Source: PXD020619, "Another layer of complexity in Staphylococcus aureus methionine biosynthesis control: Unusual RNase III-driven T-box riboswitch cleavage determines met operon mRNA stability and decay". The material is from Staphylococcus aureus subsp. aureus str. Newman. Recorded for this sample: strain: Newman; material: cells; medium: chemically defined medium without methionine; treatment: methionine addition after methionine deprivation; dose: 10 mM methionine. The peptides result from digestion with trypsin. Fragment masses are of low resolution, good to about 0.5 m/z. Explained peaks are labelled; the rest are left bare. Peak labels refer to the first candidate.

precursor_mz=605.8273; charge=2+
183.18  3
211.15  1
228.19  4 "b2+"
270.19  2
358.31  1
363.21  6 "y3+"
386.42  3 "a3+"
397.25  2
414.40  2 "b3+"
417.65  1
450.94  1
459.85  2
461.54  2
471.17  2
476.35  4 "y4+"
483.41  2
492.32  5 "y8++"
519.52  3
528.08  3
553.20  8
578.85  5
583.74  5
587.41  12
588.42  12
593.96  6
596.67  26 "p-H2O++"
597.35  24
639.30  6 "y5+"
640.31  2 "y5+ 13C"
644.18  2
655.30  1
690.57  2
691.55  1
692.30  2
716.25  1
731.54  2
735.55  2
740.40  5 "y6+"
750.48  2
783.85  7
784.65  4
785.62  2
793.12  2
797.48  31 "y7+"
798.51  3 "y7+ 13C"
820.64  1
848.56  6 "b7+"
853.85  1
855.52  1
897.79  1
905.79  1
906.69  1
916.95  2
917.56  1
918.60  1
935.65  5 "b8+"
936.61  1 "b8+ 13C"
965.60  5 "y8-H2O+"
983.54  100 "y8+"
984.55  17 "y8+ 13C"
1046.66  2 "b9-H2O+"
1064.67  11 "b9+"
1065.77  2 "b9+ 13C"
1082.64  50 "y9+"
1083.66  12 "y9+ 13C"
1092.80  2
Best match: KVWGTYLSEK
Confidence in the match: almost certain
Modified residues: none; Monoisotopic mass: 1209.6394 Da; Share of listed intensity explained: 69%; Neutral mass: 1209.640 Da; Residues whose order the peaks leave open: none